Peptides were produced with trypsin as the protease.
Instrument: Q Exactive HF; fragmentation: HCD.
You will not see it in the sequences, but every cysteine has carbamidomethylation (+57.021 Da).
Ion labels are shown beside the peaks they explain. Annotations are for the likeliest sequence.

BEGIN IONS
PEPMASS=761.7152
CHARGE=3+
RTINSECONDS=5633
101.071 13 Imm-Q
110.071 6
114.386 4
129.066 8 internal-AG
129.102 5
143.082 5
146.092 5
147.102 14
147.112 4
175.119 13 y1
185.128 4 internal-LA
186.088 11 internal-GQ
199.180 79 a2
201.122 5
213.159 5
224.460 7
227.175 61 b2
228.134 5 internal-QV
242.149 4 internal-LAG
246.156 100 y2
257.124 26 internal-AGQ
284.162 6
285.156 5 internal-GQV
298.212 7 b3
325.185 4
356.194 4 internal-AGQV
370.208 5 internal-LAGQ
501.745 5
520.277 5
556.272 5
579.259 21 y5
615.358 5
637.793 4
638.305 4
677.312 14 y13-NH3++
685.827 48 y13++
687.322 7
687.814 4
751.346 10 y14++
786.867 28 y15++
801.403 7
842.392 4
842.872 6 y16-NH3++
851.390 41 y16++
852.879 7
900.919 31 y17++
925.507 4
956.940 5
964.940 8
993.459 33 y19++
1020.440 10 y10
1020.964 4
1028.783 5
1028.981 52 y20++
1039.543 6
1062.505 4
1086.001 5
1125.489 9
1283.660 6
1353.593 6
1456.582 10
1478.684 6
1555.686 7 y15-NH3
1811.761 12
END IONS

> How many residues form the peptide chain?
Its length is 22 residues.

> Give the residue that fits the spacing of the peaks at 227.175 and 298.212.
Delta = 71.037; match: alanine (A) (residue mass 71.037).

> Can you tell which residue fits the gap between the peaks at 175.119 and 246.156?
The residue matching the gap of 71.037 is alanine (A), residue mass 71.037.

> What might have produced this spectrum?
LLAGQVEAMPPRPASADMSDAR (confidence 99%)

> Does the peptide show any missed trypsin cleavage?
The peptide contains none.

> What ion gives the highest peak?
The ion observed at m/z 246.156 is y2. It represents the last 2 residues (AR), charge 1+.

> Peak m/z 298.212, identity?
mz=298.212; ion=b3; description=the first 3 residues (LLA), charge 1+